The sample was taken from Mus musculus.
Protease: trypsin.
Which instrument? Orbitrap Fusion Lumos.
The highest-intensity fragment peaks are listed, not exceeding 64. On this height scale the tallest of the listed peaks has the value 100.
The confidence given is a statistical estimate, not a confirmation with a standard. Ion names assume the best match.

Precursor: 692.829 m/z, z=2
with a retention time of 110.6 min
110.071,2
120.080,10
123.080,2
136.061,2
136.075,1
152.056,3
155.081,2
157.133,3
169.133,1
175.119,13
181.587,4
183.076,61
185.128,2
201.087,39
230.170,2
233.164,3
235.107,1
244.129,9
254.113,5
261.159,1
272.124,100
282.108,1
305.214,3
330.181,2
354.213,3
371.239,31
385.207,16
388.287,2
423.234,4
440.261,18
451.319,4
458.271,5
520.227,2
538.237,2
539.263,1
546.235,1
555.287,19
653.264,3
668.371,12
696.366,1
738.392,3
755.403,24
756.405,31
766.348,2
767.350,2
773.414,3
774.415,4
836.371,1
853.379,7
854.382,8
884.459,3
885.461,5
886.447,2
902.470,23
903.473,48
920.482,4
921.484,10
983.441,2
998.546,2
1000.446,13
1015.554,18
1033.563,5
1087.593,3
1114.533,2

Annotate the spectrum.
immonium F: 120.08
internal AL-CO: 157.13
y1: 175.12
b2-H2O: 183.08
internal AL: 185.13
b2: 201.09
internal LF-CO: 233.16
internal FS: 235.11
a3: 244.13
b3-H2O: 254.11
internal LF: 261.16
b3: 272.12
y3-NH3: 354.21
y3: 371.24
b4: 385.21
y4-H3PO4: 440.26
y4-H2O: 520.23
y4: 538.24
y5-H3PO4: 555.29
y5: 653.26
y6-H3PO4: 668.37
y7-H3PO4: 755.40
y6: 766.35
y7: 853.38
y8-H3PO4: 902.47
y8: 1000.45
y9-H3PO4: 1015.55

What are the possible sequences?
(ac)-SAALFSLDS(ph)PVR (0.99)